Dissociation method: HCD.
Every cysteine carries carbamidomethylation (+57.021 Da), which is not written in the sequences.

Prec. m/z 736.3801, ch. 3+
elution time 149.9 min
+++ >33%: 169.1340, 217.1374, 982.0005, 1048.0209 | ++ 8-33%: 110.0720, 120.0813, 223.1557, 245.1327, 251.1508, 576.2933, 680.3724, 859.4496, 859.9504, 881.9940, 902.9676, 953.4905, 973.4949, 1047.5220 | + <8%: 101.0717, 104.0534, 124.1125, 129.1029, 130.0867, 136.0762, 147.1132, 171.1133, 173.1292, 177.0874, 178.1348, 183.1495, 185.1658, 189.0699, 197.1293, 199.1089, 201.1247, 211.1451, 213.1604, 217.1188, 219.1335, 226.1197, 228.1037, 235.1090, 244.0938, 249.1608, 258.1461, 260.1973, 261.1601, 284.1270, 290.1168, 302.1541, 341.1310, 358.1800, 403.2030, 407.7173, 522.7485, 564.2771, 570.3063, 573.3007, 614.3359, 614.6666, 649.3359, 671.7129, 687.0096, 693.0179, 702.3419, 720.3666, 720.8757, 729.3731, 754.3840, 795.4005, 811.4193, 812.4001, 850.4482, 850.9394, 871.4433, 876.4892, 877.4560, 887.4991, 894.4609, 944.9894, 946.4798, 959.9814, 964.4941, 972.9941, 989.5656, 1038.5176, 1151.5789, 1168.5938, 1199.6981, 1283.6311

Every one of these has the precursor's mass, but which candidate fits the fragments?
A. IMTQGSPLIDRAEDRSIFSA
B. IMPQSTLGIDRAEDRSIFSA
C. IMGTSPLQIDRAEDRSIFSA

It's C: IMGTSPLQIDRAEDRSIFSA. In terms of matched b and y ions, the counts are 8 for A, 8 for B and 14 for C.

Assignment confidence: 0.99
Explained peaks:
- y(2), 177.0874
- y(6), 680.3724
- y(7), 795.4005
- y(10), 1151.5789
- y(10)(2+), 576.2933
- y(13)(2+), 754.3840
- y(15)(2+), 859.4496
- y(16)(2+), 902.9676
- y(17)(2+), 953.4905
- y(18)(2+), 982.0005
- y(19)(2+), 1047.5220
- b(2), 245.1327
- b(3), 302.1541
- b(4), 403.2030
- y(15)-18(2+), 850.4482
- y(15)-17(2+), 850.9394
- y(16)-17(2+), 894.4609
- y(18)-18(2+), 972.9941
- y(18)-17(2+), 973.4949
- a(2), 217.1374
- int SI-28, 173.1292
- int PL-28, 183.1495
- int MG, 189.0699
- int SI, 201.1247
- int PL, 211.1451
- int FS, 235.1090
- int IF, 261.1601
- int MGT, 290.1168
- Q immonium, 101.0717
- M immonium, 104.0534
- F immonium, 120.0813
- y(15)(2+) iso1, 859.9504
- y(19)(2+) iso1, 1048.0209